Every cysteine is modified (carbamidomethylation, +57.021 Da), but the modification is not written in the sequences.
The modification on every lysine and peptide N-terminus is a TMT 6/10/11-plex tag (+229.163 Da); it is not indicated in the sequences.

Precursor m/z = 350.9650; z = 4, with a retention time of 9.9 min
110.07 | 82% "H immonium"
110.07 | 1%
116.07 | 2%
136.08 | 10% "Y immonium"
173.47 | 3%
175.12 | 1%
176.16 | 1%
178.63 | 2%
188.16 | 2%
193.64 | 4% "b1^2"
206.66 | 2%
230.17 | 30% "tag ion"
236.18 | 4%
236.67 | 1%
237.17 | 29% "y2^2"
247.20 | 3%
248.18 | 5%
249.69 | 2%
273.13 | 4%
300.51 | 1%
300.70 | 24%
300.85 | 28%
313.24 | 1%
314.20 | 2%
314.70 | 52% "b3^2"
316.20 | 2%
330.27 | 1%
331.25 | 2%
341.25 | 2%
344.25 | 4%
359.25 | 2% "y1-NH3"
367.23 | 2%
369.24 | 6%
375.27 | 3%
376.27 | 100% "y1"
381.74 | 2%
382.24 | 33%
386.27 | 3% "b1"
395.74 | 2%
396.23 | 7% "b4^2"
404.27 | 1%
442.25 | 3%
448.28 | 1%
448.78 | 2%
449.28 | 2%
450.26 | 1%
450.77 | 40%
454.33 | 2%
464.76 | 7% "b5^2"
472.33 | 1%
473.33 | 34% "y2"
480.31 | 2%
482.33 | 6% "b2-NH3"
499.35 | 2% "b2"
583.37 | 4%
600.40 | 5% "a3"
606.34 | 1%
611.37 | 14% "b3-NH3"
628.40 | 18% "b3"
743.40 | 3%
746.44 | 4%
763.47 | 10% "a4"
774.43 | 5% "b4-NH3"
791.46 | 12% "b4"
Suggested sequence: RLEYHPK (99%)
Calculated monoisotopic mass: 1399.8342 Da; Matched intensity: 66%; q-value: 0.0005; Protein: Fatty acid hydroxylase domain-containing protein (CTHT_0019590, G0S343); Taxon: Chaetomium thermophilum; Measured neutral mass: 1399.831 Da; Residues the ladder does not order: none

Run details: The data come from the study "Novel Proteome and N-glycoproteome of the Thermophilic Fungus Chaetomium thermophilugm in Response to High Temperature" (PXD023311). The sample under study is from Thermochaetoides thermophila. Conditions of this sample: strain: CGMCC 3.17990; material: mycelium; medium: CCM medium; time: 3 days growth; temperature: 30, 50 and 55 °C mixed in one TMT set; fraction: 16. Protein digestion was performed with trypsin. Recorded with HCD fragmentation (instrument: Q Exactive Plus).